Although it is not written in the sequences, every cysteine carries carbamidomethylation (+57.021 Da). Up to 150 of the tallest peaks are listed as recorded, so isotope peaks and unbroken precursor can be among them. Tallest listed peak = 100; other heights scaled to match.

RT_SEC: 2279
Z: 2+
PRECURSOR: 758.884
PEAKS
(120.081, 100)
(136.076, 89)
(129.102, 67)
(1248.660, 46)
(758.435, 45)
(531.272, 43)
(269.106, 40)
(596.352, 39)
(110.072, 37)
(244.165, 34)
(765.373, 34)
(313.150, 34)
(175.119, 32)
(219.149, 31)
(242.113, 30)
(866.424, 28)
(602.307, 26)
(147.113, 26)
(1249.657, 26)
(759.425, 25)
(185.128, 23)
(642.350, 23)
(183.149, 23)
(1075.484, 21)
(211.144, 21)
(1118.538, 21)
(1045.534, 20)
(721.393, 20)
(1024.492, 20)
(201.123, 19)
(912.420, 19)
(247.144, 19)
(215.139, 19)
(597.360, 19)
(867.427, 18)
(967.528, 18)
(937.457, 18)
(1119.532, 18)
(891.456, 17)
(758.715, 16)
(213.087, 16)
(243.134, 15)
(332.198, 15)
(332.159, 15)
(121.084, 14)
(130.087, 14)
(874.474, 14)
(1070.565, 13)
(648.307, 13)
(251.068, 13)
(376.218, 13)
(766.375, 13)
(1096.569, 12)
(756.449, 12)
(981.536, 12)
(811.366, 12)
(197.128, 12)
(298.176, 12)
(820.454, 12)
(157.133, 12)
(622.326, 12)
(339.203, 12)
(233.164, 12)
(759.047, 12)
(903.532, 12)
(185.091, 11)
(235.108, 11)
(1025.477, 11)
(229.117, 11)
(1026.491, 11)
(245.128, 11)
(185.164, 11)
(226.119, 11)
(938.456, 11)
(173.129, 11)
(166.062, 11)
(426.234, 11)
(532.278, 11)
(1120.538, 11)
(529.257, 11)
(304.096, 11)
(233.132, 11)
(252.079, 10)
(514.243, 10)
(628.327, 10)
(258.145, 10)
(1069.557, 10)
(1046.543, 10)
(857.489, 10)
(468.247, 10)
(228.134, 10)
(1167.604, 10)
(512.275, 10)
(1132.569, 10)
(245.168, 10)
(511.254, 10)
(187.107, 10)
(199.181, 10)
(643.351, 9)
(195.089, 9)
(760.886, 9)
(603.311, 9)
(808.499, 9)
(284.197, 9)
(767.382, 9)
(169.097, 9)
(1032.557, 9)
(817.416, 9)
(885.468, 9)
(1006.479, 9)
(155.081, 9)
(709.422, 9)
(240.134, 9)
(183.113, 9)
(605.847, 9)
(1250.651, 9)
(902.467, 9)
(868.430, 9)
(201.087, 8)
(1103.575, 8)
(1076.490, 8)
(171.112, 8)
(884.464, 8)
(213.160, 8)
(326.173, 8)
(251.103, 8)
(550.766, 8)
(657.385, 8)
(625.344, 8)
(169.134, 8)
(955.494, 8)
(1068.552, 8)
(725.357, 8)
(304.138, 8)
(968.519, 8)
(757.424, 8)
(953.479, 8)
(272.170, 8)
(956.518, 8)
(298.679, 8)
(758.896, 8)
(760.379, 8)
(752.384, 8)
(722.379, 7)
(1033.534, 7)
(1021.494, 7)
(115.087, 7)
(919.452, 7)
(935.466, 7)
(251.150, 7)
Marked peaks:
147.113: y1 +K
376.218: y3 +TQ
622.326: y5 +M[Oxidation]V
721.393: y6 +V
820.454: y7 +V
967.528: y8 +F
1096.569: y9 +E
1167.604: y10 +A
187.107: b2 +VS
129.102: y1-H2O
130.087: y1-NH3
258.145: y2-NH3
903.532: y8-CH4SO
169.097: b2-H2O
332.159: b3-H2O
1024.492: b9-H2O
120.081: immonium F
136.076: immonium Y
121.084: immonium F iso1
Interpretation: VSYAEFVVM[Oxidation]VTQK
Confidence: probable, 90%
Modifications: oxidation on M9; Monoisotopic mass: 1515.7643 Da; Share of listed intensity explained: 21%; Neutral mass: 1515.753 Da; Order not shown by the fragments: V1-S2, M9-V10, T11-Q12

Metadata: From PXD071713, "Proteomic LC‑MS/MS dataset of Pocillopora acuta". Species: Pocillopora acuta. The protease here was trypsin. The spectra come from Q Exactive HF, and fragmentation was by HCD.